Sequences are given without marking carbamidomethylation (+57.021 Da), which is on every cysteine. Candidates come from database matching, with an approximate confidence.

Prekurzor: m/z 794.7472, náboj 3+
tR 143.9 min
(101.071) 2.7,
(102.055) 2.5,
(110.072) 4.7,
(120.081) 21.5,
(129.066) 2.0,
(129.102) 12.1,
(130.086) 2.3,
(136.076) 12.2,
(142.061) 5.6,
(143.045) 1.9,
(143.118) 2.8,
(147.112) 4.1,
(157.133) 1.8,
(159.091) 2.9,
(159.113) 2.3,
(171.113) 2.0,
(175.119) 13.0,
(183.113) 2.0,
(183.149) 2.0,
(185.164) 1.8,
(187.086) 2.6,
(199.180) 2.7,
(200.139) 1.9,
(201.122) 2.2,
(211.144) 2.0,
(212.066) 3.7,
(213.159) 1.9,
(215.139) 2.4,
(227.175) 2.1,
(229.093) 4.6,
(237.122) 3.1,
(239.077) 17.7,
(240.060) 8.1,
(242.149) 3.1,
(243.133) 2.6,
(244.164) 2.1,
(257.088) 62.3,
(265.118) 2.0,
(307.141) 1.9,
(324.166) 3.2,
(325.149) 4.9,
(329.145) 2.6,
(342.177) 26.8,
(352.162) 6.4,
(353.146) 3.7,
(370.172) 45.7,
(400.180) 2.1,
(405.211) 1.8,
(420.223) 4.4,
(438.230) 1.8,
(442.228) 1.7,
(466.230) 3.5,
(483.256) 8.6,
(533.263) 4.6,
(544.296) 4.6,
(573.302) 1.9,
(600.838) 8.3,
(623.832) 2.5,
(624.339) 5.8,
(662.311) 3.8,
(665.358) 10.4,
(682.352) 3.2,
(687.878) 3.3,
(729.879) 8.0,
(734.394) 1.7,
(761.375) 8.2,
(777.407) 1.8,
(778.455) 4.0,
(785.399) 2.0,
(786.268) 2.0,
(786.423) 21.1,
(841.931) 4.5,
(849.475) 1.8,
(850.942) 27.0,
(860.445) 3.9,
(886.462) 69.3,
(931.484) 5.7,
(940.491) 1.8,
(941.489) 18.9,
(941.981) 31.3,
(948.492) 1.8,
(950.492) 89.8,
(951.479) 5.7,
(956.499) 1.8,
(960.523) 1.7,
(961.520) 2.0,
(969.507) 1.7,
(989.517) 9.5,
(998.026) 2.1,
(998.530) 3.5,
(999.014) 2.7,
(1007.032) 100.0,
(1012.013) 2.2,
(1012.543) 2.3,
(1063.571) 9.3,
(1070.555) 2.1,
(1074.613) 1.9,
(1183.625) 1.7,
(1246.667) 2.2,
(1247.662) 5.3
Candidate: [Formyl]-NNLLQAELEELRAVVEQTER
P(correct): 80%
Next best: none
Observed mass: 2381.220 Da
Marked peaks: 1007.032 (y17²⁺); 950.492 (y16²⁺); 886.462 (y15²⁺); 257.088 (b2); 370.172 (b3); 941.981 (y16-NH3²⁺); 850.942 (y14²⁺); 342.177 (a3); 786.423 (y13²⁺); 941.489 (y16-H2O²⁺); 239.077 (b2-H2O); 175.119 (y1); 665.358 (y11²⁺); 989.517 (b17²⁺); 1063.571 (y18²⁺); 483.256 (b4); 600.838 (y10²⁺); 761.375 (y6); 240.060 (b2-NH3); 729.879 (y12²⁺); 352.162 (b3-H2O); 931.484 (y8); 544.296 (y9²⁺); 533.263 (y4); 229.093 (a2); 841.931 (y14-H2O²⁺); 860.445 (y7); 662.311 (y5); 353.146 (b3-NH3); 466.230 (b4-NH3); 998.530 (y17-H2O²⁺ isotope); 682.352 (b6); 242.149 (internal LQ); 143.118 (internal AV-CO); 199.180 (internal LL-CO); 101.071 (imm Q); 243.133 (internal EL); 329.145 (internal QAE); 102.055 (imm E); 215.139 (internal EL-CO); 998.026 (y17-H2O²⁺); 227.175 (internal LL); 1070.555 (y9-NH3); 171.113 (internal AV); 143.045 (b1); 405.211 (y3); 442.228 (internal LQAE)

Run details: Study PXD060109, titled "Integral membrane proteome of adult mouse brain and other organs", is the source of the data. Sample source (organism): Mus musculus. Sample details: genotype: wild type; material: heart; extract: integral membrane fraction (carbonate-extracted); time: adult. Digestion was done with trypsin.